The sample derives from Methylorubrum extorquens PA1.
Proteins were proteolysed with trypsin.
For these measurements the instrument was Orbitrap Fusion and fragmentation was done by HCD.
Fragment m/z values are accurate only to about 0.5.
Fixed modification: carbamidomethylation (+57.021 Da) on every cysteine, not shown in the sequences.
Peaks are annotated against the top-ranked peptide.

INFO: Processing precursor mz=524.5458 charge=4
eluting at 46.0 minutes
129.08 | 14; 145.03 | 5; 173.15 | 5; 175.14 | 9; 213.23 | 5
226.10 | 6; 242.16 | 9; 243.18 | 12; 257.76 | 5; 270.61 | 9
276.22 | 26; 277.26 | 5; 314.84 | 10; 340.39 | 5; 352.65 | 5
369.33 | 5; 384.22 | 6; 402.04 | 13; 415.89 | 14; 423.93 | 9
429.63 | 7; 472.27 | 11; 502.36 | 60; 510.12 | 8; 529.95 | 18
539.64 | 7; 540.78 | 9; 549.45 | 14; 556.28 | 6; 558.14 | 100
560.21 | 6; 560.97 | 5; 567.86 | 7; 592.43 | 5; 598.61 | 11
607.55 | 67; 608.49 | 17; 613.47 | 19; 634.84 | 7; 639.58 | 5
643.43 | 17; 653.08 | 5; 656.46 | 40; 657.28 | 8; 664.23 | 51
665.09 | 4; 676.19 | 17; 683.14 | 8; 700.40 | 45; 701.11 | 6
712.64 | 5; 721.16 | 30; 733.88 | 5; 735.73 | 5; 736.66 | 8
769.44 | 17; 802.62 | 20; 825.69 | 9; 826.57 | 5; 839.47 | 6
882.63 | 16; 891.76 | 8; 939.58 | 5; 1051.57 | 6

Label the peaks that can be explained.
175.14 y1
276.22 y2
502.36 y4
415.89 y7++
472.27 y8++
558.14 y10++
607.55 y11++
664.23 y12++
129.08 b2
656.46 b7
769.44 b8
882.63 b9
567.86 b12-H2O++
653.08 b14-H2O++
657.28 b7 13C

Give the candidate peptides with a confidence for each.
{"AGSVNKVILVGNLGRDPETR": "very high"}

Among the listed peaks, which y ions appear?
y1, y2, y4, y7, y8, y10, y11 and y12.

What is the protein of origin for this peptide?
Single-stranded DNA-binding protein (ssb, A0A2N9AS97), residues 2 to 21 (other genes whose proteins hold it: 1).

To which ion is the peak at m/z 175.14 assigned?
m/z 175.14 is assigned as y1, that is, the last residue (R), charge 1+.

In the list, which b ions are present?
b2, b7, b8 and b9.